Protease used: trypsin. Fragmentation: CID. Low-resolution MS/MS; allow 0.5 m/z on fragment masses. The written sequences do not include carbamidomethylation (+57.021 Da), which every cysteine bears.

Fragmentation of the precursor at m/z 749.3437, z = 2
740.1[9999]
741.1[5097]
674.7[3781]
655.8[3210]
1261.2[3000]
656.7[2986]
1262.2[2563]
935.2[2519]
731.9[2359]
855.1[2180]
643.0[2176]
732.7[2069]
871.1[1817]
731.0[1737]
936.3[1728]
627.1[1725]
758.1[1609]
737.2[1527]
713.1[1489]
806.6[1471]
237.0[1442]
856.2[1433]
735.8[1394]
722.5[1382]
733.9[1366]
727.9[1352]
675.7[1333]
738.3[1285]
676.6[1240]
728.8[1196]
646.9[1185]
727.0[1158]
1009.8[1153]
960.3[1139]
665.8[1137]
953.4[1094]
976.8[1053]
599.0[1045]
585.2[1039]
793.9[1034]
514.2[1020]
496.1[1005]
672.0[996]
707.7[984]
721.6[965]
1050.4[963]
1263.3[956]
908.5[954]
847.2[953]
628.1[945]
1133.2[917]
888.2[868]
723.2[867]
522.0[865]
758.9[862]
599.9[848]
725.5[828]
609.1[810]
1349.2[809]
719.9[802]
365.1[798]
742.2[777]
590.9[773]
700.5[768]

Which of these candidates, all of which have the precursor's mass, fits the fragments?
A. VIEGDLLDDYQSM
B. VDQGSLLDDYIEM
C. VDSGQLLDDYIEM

Best fit: A
Matched b and y ions per candidate: 11 for A, 2 for B and 2 for C.

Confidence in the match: 99%
Ion assignments: 237.0 [y2] | 365.1 [y3] | 496.1 [b5-H2O] | 514.2 [b5] | 609.1 [b6-H2O] | 627.1 [b6] | 628.1 [b6+i] | 643.0 [y5] | 758.1 [y6] | 758.9 [y6+i] | 855.1 [b8] | 856.2 [b8+i] | 871.1 [y7] | 1133.2 [b10] | 1261.2 [b11] | 1262.2 [b11+i]